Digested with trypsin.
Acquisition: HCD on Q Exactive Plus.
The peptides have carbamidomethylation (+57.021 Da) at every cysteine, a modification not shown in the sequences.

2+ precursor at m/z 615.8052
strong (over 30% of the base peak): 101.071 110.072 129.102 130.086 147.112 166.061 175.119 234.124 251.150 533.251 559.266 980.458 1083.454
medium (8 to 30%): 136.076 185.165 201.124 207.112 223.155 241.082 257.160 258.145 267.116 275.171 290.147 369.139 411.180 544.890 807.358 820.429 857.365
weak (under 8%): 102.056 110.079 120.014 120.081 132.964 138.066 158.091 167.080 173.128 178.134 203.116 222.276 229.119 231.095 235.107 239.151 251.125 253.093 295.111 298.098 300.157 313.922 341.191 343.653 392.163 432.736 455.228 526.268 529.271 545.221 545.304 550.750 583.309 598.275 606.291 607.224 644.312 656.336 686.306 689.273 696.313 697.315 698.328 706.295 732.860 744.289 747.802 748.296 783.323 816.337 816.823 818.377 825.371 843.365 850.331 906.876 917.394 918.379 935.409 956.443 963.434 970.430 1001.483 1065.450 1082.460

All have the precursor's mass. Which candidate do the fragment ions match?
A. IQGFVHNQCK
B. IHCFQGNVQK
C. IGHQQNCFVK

B
The b and y ion matches total 5 for A, 12 for B and 2 for C.

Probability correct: 99%
Ions assigned:
101.071 immonium Q
110.072 immonium H
120.081 immonium F
129.102 y1-H2O
130.086 y1-NH3
147.112 y1
223.155 a2
251.150 b2
257.160 y2-H2O
258.145 y2-NH3
275.171 y2
343.653 b5²⁺
411.180 b3
545.304 y5
550.750 y9-NH3²⁺
559.266 y9²⁺
656.336 y6-NH3
686.306 b5
820.429 y7
857.365 b7
956.443 b8
963.434 y8-NH3
980.458 y8